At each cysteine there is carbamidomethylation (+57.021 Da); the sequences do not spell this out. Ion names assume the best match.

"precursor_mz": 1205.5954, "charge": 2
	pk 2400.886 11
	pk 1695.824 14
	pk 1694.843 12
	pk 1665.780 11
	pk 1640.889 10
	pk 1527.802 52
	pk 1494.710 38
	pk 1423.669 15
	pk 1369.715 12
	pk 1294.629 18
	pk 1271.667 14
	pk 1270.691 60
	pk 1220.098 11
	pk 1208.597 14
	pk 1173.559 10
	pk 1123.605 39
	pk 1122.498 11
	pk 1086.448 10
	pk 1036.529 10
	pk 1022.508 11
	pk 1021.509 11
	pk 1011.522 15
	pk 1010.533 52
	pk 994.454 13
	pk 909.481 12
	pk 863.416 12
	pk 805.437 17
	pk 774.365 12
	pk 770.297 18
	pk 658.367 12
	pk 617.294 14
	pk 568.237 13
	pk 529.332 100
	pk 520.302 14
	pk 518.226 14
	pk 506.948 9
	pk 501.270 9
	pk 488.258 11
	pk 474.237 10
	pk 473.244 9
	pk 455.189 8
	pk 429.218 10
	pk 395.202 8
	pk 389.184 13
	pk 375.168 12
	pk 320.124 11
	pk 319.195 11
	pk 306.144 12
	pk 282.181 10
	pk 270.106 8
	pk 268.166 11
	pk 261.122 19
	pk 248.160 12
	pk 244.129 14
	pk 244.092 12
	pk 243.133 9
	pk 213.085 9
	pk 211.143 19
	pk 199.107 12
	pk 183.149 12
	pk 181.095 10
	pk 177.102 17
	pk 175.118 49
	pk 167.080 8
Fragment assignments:
ion	m/z
int(VSG)	244.129
y2	248.160
b3-H2O	268.166
int(PIA)	282.181
y3	319.195
int(VSGM)	375.168
int(SGML)	389.184
b5	474.237
y5	529.332
y6	658.367
y7	805.437
y9	1021.509
y9 M+1	1022.508
y11	1294.629
y12	1423.669
y13	1494.710
y15	1694.843
Rank 1: VVSGMLESLAESWTDFEPIATK
Estimated probability: 99%
Other candidates: -
Modifications: none; Formula: C108H168N24O36S; Mass error: -0.5 ppm; Share of listed intensity explained: 30%; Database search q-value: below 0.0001; From protein: glycine--tRNA ligase (PTTT1_LOCUS54083, A0A8J9SY75); Residues: 356-377; Neutral mass: 2409.176 Da; Residues the ladder does not order: V1-M5, L6-E7, S8-L9, S12-W13, T14-D15, P18-I19, T21-K22

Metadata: The origin of the sample is Phaeodactylum tricornutum. The sample: material: cells. Proteolysis was carried out with trypsin. Spectra from Q Exactive Plus.